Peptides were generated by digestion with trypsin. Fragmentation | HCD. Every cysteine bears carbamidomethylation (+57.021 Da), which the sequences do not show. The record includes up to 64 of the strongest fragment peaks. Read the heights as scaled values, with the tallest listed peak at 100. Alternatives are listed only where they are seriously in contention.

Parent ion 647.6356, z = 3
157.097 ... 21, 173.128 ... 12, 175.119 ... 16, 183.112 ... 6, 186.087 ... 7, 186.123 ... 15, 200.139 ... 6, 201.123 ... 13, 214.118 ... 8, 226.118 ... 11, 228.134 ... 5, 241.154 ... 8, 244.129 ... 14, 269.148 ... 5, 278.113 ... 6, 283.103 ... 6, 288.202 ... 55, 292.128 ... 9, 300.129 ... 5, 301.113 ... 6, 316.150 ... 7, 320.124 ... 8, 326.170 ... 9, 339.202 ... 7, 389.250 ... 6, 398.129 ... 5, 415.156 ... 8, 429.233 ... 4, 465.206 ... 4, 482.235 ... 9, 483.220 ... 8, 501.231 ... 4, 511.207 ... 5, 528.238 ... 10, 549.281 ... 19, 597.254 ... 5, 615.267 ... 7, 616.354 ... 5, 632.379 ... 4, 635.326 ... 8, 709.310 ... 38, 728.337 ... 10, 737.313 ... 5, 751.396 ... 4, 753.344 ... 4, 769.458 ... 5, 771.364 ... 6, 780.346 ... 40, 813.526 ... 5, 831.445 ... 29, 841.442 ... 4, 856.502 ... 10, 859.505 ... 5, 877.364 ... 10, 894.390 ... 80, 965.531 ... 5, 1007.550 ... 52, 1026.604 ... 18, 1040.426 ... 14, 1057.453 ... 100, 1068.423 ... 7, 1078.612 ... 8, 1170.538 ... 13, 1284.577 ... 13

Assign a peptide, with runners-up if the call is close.
  [+43.0058]-LSLDGQNIYNACCTLR	0.99

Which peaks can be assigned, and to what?
mz,ion
157.10,b1
173.13,int SL-CO
175.12,y1
183.11,int SL-H2O
186.09,int GQ
186.12,y3-H2O++
200.14,int NI-CO
201.12,int SL
226.12,b2-H2O
228.13,int NI
244.13,b2
278.11,int YN
288.20,y2
300.13,int GQN
301.11,int DGQ
316.15,int SLD
339.20,b3-H2O
389.25,y3
415.16,int DGQN
549.28,y4
709.31,y5
753.34,b7-H2O
771.36,b7
780.35,y6
877.36,y7-NH3
894.39,y7
1040.43,y8-NH3
1057.45,y8
1170.54,y9
1284.58,y10

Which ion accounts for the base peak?
For m/z 1057.453, the assignment is y8: the last 8 residues (YNACCTLR), charge 1+.

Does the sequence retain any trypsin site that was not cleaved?
Missed cleavages: none.

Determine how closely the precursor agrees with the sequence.
Calculated m/z 647.6366 implies an error of -1.6 ppm.